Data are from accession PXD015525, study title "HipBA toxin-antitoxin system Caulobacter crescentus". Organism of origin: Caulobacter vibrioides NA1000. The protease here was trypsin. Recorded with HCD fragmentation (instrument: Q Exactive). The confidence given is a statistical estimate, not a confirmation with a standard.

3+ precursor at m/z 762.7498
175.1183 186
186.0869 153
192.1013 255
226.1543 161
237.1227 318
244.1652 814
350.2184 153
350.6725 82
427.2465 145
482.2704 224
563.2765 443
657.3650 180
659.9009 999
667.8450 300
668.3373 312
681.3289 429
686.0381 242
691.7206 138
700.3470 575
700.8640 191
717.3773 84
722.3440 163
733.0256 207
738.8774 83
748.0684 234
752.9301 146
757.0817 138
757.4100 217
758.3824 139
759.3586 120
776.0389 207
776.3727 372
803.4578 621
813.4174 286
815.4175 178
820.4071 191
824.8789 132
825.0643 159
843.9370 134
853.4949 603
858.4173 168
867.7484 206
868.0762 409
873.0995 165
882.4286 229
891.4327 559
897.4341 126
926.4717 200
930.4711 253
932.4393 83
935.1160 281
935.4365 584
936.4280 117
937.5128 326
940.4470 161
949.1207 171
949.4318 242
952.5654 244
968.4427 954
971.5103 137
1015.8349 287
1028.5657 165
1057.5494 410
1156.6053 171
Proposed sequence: no peptide assigned